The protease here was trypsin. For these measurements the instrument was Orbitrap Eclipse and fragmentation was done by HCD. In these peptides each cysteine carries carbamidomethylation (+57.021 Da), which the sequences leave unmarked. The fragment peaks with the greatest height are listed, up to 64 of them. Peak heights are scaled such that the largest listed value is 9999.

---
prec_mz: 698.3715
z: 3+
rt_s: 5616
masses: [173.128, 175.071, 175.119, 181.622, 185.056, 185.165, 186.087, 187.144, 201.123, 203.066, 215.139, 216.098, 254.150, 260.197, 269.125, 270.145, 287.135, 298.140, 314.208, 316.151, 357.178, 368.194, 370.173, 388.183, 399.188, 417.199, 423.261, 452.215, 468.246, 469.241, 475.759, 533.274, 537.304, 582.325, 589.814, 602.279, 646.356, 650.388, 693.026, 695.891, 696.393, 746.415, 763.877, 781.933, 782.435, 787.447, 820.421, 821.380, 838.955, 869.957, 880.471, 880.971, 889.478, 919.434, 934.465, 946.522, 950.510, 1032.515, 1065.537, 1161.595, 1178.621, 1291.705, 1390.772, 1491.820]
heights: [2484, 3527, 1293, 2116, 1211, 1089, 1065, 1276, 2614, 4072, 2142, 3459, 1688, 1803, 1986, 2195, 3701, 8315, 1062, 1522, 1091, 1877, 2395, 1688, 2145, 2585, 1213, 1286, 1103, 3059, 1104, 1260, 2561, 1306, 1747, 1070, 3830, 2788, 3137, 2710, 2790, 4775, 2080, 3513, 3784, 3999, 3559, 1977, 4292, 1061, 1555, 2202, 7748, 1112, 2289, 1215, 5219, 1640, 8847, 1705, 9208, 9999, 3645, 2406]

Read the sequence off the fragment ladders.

Neutral mass 2092.093 Da (precursor m/z 698.3715, 3+).

y ions, from the C-terminus, starting at water plus a proton (19.018):
y2 260.197: +241.179 = a gap (could be K + L/I, in either order)
y3 423.261: +163.064 = Y
y4 537.304: +114.043 = N
y5 650.388: +113.084 = L/I
y6 787.447: +137.059 = H
y7 950.510: +163.063 = Y
y8 1065.537: +115.027 = D
y9 1178.621: +113.084 = L/I
y10 1291.705: +113.084 = L/I
y11 1390.772: +99.067 = V
y12 1491.820: +101.048 = T
Spacing between the final y ion and MH+: 601.28 = residues left unassigned

b series, N-terminal residue first, counted from a proton (1.007):
b2 203.066: +202.059 = a gap (could be A + M, or D + S, in either order)
b3 316.151: +113.085 = L/I
b4 417.199: +101.048 = T
b6 602.279: +185.080 = a gap (could be A + N, or G + Q, in either order)

Partial sequence: [202.059]LT[185.080]TVLLDYHLNY[241.179]. Mass does not tell L from I, so L stands for either.

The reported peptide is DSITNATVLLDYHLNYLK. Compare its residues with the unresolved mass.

202.059 Da is DS, whose residues add up to 202.059.
185.080 Da is NA, whose residues add up to 185.080.
241.179 Da is LK, whose residues add up to 241.179.
Total: 2092.084 Da calculated, 2092.093 Da from the precursor.

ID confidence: secure
Fragment annotation:
- SI-CO internal, 173.128
- a2, 175.071
- b2-H2O, 185.056
- NA internal, 186.087
- IT-CO internal, 187.144
- SI internal, 201.123
- b2, 203.066
- IT internal, 215.139
- TN internal, 216.098
- y2, 260.197
- TNA-H2O internal, 269.125
- TNA internal, 287.135
- b3-H2O, 298.140
- TVL internal, 314.208
- b3, 316.151
- TNAT internal, 388.183
- b4-H2O, 399.188
- b4, 417.199
- y3, 423.261
- y7++, 475.759
- y8++, 533.274
- y4, 537.304
- y9++, 589.814
- b6, 602.279
- y10++, 646.356
- y5, 650.388
- y11++, 695.891
- y11++ 13C, 696.393
- y12++, 746.415
- y13++, 781.933
- y13++ 13C, 782.435
- y6, 787.447
- y14++, 838.955
- y15-H2O++, 880.471
- y15-NH3++, 880.971
- y15++, 889.478
- y7, 950.510
- y8, 1065.537
- y9-NH3, 1161.595
- y9, 1178.621
- y10, 1291.705
- y11, 1390.772
- y12, 1491.820